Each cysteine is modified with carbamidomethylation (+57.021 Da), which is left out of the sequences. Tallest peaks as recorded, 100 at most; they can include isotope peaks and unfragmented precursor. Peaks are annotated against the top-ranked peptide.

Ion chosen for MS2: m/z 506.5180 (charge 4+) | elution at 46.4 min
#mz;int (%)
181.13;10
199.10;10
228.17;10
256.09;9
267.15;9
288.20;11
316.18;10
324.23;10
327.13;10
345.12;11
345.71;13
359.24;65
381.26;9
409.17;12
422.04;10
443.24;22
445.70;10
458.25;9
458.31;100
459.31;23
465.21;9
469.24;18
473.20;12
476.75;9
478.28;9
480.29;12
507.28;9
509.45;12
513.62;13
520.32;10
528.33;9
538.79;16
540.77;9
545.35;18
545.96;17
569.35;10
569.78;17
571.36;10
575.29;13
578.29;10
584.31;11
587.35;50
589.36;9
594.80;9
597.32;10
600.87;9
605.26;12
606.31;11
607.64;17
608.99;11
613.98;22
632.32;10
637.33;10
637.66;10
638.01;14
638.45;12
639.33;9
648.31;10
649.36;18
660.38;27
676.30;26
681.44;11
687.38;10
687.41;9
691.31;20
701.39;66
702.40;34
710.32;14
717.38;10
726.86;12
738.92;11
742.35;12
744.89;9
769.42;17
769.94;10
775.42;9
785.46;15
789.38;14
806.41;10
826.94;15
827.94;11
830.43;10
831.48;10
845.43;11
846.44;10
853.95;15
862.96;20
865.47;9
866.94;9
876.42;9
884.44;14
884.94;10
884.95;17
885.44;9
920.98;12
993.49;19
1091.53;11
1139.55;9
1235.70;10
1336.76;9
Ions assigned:
* 288.20 = y2+ +LR
* 359.24 = y3+ +A
* 458.31 = y4+ +V
* 587.35 = y5+ +E
* 701.39 = y6+ +N
* 830.43 = y7+ +E
* 993.49 = y8+ +Y
* 769.42 = y12++
* 826.94 = y13++ +D
* 884.44 = y14++ +D
* 637.33 = y16+++ +AA
* 789.38 = b7+
* 597.32 = b10++ +LKY
* 569.35 = y5-H2O+
* 687.38 = y11-NH3++
* 228.17 = a3+
* 545.35 = internal FRLK
* 459.31 = y4+ isotope
* 637.66 = y16+++ isotope
* 702.40 = y6+ isotope
* 884.95 = y14++ isotope
Assignment: LAADDFRLKYENEVALR
Estimated probability: 99%
Next best: none
Chemical formula: C90H143N25O28
Calculated monoisotopic mass: 2022.0534 Da
Precursor error: -5.2 ppm
Bonds covered: 12 of 16
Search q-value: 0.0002
Organism: Homo sapiens
Neutral mass: 2022.043 Da
Stretches of unproven order: F6-R7, L8-K9, L16-R17

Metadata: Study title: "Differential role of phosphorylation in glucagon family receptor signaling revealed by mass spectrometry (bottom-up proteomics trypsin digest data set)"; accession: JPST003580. The sample was taken from Homo sapiens. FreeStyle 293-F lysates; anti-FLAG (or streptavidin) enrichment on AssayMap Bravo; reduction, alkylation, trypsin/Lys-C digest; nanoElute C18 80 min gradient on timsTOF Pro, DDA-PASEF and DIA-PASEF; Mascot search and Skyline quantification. For digestion, trypsin was used.